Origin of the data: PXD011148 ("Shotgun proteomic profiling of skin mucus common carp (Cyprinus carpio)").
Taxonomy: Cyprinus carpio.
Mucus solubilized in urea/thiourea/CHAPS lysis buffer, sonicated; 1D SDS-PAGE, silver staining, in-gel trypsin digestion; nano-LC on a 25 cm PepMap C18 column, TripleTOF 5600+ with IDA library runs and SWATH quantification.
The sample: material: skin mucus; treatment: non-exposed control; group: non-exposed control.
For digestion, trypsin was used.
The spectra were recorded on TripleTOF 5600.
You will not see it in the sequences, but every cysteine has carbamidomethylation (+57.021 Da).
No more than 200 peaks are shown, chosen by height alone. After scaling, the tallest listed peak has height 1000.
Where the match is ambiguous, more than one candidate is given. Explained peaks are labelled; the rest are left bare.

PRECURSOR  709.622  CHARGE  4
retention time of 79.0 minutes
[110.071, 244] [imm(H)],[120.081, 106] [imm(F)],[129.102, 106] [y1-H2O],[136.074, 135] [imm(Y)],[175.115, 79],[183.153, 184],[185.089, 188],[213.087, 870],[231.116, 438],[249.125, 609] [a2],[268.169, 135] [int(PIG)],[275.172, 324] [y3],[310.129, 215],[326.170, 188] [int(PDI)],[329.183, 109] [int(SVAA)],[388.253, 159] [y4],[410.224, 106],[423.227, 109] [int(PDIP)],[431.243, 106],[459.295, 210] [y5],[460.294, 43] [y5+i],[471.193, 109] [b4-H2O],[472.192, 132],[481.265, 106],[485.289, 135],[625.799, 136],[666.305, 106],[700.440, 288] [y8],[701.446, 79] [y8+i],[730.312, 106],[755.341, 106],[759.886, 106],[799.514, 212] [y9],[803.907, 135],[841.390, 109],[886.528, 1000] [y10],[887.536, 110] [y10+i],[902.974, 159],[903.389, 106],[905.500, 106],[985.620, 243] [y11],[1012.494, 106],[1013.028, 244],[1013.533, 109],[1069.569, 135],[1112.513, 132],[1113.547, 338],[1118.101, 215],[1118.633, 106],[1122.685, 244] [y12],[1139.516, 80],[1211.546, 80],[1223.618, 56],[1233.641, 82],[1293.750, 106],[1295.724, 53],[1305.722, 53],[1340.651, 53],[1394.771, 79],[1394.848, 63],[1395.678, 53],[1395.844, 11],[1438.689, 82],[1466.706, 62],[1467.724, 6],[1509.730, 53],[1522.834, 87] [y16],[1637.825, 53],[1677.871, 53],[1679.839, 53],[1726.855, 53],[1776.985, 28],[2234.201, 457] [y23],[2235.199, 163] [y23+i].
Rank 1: EFPDIPIGYSGHETGIHVSVAAVALGAK - good, 90%
Modified residues: none; Chemical formula: C129H199N33O39; Calculated mass: 2834.4603 Da; Matched intensity: 46%; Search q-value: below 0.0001; Measured neutral mass: 2834.459 Da